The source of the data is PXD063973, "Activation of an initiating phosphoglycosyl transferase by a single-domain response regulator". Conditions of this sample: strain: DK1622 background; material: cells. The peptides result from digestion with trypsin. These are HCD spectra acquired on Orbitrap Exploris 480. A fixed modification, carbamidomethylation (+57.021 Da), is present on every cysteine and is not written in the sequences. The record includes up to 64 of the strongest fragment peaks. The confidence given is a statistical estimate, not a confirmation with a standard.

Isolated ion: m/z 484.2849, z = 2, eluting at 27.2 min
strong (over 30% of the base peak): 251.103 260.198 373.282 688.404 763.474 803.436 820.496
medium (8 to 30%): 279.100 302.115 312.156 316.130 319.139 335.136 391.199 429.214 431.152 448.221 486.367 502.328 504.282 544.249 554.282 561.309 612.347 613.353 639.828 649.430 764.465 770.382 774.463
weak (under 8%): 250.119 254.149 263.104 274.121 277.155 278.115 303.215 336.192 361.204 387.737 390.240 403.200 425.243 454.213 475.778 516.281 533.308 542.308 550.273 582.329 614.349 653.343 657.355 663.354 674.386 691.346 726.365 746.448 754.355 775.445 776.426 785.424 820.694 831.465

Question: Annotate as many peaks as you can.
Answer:
y2	260.198
y3	373.282
y4	486.367
y5	649.430
y6	763.474
y7	820.496
b3	319.139
y6-NH3	746.448
b3-NH3	302.115
b6-NH3	691.346
int NY-CO	250.119
int YL	277.155
int NY	278.115
int GNY	335.136
int YLL	390.240
int NYL	391.199
int GNYL	448.221
int NYLL	504.282

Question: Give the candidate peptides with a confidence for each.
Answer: FGNYLLIK (firm)